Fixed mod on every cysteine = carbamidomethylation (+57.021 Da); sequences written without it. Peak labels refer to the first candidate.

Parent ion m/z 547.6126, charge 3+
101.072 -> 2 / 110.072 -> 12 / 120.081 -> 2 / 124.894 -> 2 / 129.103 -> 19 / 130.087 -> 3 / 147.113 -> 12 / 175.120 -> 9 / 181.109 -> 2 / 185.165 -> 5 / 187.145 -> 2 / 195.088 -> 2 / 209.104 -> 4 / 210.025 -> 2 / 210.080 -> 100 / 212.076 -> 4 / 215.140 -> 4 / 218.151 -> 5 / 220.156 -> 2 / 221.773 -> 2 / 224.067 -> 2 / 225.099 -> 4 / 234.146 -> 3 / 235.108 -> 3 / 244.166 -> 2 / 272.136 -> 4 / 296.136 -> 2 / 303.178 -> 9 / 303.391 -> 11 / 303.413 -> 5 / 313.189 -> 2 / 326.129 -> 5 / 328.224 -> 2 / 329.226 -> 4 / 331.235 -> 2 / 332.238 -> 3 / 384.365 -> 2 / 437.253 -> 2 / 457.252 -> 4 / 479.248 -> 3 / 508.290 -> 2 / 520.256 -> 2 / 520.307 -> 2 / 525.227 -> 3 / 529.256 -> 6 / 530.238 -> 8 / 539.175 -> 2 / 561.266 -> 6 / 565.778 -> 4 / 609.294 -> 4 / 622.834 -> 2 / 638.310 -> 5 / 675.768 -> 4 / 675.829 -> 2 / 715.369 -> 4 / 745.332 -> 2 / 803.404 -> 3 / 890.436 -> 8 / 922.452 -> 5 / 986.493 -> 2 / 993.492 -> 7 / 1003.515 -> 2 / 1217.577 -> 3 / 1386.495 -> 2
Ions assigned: 147.113 (y1+), 561.266 (y6+), 803.404 (y9+), 890.436 (y10+), 1003.515 (y11+), 622.834 (y14++), 326.129 (b3+), 525.227 (b6+), 638.310 (b7+), 129.103 (y1-H2O+), 130.087 (y1-NH3+), 986.493 (y11-NH3+), 110.072 (immonium H)
First choice: MGHAGAIISGGKGGANDK
Estimated probability: 90%
Modifications: none
Elemental formula: C67H113N23O23S
Calculated monoisotopic mass: 1639.8100 Da
Error: +3.6 ppm
Intensity explained: 23%
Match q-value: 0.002
Source protein: Succinate--CoA ligase [ADP/GDP-forming] subunit alpha, mitochondrial (Scsalpha1, Q94522)
Position in protein: 279-296
Precursor neutral mass: 1639.816 Da
Residues the ladder does not order: M1-H3, G5-A6, G10-K12, G13-D17

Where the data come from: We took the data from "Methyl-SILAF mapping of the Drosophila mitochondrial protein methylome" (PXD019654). Organism(s): Drosophila melanogaster. Peptides were generated by digestion with trypsin. Note that fragmentation was by HCD.